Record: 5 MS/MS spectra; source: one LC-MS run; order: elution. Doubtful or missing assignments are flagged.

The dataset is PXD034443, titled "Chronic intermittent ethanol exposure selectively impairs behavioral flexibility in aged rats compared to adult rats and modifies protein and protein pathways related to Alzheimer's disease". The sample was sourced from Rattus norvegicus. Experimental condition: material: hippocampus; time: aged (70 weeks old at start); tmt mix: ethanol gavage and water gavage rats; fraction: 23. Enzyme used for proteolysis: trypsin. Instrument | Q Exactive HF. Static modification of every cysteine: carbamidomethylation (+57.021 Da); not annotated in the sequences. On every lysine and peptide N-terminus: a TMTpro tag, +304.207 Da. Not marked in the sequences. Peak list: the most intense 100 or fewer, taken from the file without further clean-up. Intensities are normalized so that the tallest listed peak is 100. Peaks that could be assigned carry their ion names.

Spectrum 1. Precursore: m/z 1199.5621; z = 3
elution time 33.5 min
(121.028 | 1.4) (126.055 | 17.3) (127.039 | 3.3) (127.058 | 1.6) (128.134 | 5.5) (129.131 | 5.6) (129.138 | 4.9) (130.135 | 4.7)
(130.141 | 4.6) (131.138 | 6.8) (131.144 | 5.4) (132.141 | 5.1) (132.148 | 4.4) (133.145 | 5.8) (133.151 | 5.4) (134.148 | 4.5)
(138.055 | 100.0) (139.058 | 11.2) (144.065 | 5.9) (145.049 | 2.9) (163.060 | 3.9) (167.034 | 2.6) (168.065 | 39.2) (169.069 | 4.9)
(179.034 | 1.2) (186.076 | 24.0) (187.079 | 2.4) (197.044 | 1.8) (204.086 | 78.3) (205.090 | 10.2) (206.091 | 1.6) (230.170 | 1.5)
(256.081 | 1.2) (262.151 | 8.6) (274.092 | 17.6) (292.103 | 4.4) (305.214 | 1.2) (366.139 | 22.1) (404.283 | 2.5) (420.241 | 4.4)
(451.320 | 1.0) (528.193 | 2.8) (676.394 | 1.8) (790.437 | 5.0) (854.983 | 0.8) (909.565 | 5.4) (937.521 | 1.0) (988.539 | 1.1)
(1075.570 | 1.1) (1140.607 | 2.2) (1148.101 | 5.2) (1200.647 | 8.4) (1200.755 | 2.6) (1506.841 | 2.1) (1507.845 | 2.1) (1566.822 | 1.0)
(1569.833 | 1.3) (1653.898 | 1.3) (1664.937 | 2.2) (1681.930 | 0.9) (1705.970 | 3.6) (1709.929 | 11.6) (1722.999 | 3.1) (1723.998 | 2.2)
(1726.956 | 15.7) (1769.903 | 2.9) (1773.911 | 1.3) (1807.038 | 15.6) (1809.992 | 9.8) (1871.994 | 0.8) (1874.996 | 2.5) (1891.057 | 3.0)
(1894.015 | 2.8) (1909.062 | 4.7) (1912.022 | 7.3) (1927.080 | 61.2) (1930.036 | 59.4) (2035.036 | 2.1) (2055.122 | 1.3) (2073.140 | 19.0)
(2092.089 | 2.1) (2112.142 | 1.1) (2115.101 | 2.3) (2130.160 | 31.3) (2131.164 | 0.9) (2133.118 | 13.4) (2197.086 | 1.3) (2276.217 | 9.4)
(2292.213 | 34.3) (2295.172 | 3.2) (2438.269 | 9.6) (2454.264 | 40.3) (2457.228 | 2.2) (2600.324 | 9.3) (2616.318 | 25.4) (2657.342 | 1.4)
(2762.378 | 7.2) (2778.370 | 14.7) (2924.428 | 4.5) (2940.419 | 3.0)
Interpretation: not identified

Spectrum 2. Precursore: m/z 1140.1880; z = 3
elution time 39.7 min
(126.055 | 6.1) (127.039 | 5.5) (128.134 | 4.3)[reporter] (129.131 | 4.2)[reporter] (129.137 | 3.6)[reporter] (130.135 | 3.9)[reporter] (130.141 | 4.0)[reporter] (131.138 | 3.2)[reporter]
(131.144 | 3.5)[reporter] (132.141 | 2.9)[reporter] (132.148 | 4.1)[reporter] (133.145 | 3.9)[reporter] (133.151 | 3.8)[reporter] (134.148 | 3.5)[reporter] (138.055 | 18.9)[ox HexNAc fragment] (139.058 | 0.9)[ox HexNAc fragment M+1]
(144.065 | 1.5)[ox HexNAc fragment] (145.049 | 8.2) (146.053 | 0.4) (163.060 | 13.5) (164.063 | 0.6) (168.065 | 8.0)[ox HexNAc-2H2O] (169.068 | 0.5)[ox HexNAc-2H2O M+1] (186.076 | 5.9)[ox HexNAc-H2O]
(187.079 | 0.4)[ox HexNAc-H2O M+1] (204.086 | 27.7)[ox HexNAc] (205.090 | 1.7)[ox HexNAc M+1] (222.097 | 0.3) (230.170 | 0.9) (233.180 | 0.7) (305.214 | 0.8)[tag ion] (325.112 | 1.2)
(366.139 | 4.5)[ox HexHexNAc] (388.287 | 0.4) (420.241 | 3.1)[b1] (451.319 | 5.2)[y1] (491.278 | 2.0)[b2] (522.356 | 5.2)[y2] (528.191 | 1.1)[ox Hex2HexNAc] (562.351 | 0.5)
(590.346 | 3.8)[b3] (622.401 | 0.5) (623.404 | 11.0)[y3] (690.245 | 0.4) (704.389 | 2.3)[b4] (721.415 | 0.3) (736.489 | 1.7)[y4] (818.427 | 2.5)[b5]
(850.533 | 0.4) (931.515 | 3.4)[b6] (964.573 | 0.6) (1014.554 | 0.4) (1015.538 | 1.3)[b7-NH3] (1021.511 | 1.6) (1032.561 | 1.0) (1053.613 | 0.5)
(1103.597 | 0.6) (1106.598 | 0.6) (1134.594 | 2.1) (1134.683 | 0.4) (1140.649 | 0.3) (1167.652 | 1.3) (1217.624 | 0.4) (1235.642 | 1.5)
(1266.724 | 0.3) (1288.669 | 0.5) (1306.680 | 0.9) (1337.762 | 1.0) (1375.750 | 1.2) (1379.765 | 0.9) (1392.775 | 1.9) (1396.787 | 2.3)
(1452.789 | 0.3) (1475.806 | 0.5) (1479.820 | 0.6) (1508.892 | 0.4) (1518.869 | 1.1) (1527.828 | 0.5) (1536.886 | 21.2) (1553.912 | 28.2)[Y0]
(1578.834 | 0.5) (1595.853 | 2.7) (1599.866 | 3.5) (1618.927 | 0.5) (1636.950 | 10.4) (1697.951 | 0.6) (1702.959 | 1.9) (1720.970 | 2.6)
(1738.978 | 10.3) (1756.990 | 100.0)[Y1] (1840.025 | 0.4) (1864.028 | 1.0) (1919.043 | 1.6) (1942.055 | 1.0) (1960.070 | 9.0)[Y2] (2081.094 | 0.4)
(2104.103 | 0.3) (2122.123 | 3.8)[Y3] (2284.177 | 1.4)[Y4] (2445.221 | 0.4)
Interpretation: DAVNN(+1864.63)ITAK
Conf.: strong, 90%
Other candidates: n/a

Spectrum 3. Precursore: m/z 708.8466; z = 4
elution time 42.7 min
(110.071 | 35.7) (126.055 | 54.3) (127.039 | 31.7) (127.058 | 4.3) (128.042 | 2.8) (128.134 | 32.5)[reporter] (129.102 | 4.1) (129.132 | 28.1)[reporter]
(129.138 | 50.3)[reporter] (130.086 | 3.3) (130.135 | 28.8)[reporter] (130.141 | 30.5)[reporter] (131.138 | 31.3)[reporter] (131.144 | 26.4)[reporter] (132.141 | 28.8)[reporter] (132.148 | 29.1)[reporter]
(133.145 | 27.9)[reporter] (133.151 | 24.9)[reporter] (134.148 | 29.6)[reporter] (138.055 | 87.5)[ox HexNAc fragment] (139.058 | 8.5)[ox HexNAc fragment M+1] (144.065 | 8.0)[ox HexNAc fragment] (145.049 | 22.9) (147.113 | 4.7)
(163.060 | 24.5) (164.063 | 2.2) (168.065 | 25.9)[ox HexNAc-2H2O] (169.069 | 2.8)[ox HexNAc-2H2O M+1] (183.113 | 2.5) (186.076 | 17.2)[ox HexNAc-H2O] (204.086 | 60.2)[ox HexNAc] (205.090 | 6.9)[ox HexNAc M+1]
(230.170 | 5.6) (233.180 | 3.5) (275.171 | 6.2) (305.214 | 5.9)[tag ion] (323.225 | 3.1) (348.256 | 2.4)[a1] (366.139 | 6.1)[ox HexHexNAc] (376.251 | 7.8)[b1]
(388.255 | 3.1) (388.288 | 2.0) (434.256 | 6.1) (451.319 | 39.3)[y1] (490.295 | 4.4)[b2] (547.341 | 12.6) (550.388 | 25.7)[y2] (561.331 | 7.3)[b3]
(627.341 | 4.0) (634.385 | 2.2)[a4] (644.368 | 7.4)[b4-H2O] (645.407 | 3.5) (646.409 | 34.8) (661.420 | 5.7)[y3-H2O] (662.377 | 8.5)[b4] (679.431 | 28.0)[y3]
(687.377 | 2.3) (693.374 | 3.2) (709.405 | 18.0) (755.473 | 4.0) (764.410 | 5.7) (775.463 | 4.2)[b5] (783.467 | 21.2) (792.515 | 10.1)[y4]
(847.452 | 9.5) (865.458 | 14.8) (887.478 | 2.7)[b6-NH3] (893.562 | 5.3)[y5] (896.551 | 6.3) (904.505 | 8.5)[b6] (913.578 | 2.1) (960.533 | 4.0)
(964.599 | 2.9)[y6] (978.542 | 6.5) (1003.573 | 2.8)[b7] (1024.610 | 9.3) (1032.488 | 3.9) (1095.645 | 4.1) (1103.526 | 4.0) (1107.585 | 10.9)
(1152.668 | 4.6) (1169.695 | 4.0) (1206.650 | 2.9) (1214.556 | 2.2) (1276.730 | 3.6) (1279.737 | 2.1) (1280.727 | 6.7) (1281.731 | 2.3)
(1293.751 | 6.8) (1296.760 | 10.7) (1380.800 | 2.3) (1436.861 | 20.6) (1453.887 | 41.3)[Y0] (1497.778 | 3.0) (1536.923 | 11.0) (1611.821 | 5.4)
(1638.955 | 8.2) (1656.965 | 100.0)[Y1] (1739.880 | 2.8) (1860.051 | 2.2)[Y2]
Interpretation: AN(+1378.48)ATIEVK
Conf.: strong, 90%
Other candidates: n/a

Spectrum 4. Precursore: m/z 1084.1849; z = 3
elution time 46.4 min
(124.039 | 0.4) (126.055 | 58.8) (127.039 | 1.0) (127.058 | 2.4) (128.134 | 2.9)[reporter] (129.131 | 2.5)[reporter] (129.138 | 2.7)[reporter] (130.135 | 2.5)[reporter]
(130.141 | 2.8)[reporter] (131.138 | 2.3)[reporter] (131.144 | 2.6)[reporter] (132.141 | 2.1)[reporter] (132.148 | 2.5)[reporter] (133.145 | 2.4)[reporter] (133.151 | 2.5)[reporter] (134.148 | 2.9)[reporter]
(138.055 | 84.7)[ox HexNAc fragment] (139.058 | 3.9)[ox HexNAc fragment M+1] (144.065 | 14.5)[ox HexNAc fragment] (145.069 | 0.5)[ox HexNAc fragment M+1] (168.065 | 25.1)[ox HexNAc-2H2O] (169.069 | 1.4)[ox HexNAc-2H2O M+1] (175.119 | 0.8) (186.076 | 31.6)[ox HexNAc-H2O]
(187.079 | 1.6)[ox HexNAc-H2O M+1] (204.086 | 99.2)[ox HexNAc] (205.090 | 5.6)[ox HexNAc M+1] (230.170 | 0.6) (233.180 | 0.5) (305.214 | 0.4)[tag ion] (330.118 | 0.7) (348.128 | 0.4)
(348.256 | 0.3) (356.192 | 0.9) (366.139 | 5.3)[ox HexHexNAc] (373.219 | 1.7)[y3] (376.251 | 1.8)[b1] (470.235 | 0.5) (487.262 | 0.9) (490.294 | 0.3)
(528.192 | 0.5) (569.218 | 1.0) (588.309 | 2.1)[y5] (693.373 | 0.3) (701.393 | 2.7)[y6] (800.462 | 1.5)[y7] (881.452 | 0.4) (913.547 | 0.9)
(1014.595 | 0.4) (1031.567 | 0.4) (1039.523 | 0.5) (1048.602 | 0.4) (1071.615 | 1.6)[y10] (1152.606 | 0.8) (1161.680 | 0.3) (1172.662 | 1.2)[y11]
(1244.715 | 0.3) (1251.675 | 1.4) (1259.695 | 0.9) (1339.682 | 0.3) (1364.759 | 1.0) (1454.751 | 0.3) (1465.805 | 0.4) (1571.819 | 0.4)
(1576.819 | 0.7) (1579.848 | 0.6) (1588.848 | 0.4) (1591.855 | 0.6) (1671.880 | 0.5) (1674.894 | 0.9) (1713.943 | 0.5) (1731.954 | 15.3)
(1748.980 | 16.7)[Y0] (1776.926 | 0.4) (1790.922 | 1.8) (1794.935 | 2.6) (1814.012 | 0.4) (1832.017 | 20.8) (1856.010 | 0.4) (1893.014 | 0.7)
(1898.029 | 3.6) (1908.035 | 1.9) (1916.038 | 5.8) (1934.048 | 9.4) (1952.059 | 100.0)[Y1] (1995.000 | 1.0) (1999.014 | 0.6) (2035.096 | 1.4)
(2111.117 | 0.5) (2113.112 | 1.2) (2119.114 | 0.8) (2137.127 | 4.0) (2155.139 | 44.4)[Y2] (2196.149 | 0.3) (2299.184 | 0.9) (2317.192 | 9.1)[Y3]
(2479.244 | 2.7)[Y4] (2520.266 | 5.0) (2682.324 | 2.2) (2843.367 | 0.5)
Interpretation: AN(+1501.56)STGTLVITNPTR
Conf.: strong, 90%
Other candidates: n/a

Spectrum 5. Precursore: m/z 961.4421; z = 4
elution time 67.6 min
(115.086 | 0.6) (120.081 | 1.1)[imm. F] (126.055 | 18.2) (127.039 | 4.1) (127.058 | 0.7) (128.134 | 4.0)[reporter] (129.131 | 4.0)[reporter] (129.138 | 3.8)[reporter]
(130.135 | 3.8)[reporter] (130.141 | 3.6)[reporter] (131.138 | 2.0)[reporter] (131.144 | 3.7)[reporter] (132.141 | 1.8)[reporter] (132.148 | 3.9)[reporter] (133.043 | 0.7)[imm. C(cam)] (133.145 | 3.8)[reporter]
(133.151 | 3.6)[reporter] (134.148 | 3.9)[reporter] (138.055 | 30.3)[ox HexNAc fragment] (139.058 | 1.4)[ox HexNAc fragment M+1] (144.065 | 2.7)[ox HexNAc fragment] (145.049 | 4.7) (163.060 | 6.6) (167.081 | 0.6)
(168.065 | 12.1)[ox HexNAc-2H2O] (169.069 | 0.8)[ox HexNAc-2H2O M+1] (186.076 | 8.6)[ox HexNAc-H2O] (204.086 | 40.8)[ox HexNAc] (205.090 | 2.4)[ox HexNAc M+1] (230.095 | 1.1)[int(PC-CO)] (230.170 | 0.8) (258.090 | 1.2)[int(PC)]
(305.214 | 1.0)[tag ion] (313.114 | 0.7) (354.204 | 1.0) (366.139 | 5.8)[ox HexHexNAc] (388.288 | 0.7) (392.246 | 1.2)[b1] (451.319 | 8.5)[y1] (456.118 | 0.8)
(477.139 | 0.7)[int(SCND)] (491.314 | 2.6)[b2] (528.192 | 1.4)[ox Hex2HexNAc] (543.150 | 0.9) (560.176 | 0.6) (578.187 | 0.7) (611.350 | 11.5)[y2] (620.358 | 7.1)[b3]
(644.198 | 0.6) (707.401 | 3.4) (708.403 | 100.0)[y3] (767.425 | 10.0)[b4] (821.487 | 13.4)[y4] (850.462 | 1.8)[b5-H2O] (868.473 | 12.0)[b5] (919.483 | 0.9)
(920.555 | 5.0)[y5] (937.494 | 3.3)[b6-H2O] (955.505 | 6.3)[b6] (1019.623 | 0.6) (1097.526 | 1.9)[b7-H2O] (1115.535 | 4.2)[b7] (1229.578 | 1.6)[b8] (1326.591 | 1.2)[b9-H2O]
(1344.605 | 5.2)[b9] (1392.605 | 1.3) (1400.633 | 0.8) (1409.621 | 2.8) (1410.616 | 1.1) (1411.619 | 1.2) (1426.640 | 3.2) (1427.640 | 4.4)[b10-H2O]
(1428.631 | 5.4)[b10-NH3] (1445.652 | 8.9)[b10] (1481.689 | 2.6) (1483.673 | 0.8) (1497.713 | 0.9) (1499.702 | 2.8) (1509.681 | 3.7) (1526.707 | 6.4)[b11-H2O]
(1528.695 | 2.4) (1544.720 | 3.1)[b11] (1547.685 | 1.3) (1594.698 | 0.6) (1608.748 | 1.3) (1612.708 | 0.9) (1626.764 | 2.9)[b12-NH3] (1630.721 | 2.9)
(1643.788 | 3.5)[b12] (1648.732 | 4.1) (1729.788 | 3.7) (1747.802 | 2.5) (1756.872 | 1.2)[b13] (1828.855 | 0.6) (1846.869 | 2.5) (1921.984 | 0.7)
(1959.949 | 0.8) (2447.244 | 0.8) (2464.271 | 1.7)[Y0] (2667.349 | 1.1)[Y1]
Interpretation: SVEFTSCN(+1378.48)DTVVIPCK
Conf.: strong, 90%
Other candidates: n/a